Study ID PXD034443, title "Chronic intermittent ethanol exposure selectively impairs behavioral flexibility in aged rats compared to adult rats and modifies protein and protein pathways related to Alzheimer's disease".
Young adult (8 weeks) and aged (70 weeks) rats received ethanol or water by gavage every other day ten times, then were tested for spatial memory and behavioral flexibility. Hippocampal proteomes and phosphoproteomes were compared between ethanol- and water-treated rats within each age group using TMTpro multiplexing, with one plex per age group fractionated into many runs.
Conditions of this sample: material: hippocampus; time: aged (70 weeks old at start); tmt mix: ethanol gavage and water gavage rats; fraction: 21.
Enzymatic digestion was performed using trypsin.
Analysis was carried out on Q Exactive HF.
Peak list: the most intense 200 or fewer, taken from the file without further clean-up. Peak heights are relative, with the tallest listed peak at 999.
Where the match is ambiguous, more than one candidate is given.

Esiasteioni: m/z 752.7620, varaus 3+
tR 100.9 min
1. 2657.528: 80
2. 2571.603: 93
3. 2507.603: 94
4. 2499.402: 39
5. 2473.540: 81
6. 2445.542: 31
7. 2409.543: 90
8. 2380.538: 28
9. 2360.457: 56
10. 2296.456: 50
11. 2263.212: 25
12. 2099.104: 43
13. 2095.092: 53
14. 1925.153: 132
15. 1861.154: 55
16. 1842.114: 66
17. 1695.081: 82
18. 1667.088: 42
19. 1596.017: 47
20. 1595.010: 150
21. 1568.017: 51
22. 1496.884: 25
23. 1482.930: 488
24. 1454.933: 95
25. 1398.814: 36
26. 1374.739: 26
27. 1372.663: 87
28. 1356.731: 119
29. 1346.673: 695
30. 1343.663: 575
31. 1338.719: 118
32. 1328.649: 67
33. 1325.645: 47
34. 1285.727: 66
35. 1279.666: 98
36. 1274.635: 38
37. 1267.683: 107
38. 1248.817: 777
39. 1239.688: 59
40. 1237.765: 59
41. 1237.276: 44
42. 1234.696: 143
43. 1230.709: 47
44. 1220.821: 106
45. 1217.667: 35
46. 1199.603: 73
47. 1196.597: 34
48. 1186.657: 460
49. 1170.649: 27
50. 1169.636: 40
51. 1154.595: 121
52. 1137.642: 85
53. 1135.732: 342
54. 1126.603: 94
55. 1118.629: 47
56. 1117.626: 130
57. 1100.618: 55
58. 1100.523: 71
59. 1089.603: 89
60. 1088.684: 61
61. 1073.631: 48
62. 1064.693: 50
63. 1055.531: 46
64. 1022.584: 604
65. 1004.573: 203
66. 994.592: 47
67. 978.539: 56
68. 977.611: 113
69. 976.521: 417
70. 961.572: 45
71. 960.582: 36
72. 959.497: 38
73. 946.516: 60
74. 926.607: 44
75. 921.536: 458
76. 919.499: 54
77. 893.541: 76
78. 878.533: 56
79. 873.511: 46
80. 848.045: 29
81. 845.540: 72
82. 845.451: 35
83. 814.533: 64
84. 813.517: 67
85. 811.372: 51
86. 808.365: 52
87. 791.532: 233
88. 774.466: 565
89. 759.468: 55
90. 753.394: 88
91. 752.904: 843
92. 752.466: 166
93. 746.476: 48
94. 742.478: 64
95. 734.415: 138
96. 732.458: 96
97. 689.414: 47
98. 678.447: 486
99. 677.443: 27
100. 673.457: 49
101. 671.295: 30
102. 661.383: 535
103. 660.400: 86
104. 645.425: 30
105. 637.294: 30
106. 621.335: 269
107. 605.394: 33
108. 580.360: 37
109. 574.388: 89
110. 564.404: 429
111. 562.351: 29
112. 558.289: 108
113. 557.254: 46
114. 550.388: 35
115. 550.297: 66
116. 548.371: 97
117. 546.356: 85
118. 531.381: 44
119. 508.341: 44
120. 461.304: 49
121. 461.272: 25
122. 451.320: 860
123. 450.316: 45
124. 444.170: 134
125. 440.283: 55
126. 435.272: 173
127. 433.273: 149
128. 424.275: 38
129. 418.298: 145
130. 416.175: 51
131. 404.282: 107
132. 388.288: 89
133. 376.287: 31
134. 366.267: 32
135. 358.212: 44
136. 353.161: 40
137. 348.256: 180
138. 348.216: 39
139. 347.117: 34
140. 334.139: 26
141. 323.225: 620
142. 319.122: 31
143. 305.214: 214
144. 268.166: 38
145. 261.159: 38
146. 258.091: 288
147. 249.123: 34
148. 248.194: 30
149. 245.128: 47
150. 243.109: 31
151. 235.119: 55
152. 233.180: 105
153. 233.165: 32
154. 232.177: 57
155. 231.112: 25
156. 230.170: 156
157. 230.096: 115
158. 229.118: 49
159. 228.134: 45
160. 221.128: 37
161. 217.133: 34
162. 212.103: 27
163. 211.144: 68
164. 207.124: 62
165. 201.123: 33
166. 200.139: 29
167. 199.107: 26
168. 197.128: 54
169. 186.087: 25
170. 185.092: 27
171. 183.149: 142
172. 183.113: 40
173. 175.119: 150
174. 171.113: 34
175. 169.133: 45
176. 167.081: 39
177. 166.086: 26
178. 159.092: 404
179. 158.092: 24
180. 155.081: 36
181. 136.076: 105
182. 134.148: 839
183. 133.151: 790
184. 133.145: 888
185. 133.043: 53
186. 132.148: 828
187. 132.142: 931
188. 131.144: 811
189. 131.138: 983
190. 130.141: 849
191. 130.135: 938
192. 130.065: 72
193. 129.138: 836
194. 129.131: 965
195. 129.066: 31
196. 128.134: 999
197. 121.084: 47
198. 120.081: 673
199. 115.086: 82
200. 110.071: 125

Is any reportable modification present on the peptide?
Yes. What should be reported: a TMTpro tag on the N-terminus, carbamidomethylation on C8 and a TMTpro tag on K13.

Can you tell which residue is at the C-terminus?
Lysine [K].

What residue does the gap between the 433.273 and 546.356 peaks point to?
With a residue mass of 113.084, leucine or isoleucine (L/I) matches the gap of 113.083.

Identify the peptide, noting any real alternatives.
{"(tmtpro)-QLDLFTPC(cam)WLNLK(tmtpro)": 0.99}

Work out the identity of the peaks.
imm F = 120.081 | imm F M+1 = 121.084 | reporter = 128.134 | reporter = 129.131 | reporter = 129.138 | reporter = 130.135 | reporter = 130.141 | reporter = 131.138 | reporter = 131.144 | reporter = 132.142 | reporter = 132.148 | imm C(cam) = 133.043 | reporter = 133.145 | reporter = 133.151 | reporter = 134.148 | imm W = 159.092 | whole tag = 305.214 | b1 = 433.273 | internal PC(cam)W = 444.170 | y1 = 451.320 | b2 = 546.356 | internal PC(cam)WL = 557.254 | y2 = 564.404 | b3 = 661.383 | internal PC(cam)WLN = 671.295 | y3 = 678.447 | a4 = 746.476 | b4 = 774.466 | y4 = 791.532 | a5 = 893.541 | b5 = 921.536 | y5-17 = 960.582 | y5 = 977.611 | a6 = 994.592 | b6-18 = 1004.573 | b6 = 1022.584 | y6 = 1137.642 | y7-17 = 1217.667 | y7 = 1234.696 | b8 = 1279.666

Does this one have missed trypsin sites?
No, none.

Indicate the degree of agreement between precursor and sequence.
Calculation gives m/z 752.7617, hence an error of +0.4 ppm.

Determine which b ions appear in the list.
b1, b2, b3, b4, b5, b6 and b8.